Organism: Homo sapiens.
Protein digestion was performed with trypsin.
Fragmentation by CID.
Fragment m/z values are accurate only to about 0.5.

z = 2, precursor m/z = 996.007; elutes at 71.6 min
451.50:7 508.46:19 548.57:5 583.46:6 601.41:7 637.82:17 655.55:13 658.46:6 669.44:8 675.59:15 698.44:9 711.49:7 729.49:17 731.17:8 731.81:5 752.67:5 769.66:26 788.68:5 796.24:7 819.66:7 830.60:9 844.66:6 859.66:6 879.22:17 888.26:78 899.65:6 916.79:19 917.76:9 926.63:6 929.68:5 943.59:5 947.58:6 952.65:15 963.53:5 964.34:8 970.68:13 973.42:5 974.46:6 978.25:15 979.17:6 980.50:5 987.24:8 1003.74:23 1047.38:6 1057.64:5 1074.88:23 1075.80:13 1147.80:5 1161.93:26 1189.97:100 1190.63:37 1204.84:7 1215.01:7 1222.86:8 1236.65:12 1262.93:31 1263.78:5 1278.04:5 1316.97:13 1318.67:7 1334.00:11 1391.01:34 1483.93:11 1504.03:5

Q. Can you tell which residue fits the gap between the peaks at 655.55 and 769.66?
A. gap=114.11; residue=asparagine (N); residue mass=114.04

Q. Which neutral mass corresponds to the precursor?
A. It comes to 1989.999 Da, via (m/z − 1.00728) × 2.

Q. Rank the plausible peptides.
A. TDPSSLGATSASFNFGK[TMTpro], secure

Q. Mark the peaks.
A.
- y1 +K[TMTpro], 451.50
- y2 +G, 508.46
- y3 +F, 655.55
- y4 +N, 769.66
- y5 +F, 916.79
- y6 +S, 1003.74
- y7 +A, 1074.88
- y8 +S, 1161.93
- y9 +T, 1262.93
- y10 +A, 1334.00
- y11 +G, 1391.01
- y12 +L, 1504.03
- y13 2+ +S, 796.24
- y15 2+ +PS, 888.26
- b6, 601.41
- b7 +G, 658.46
- b8 +A, 729.49
- b9 +T, 830.60
- b13, 1222.86
- b15 +NF, 1483.93
- y10-NH3, 1316.97
- y15-H2O 2+, 879.22
- b6-H2O, 583.46
- b8-H2O, 711.49
- b11-H2O, 970.68
- b12-H2O, 1057.64
- b13-H2O, 1204.84
- prec-H2O 2+, 987.24
- y9 iso1, 1263.78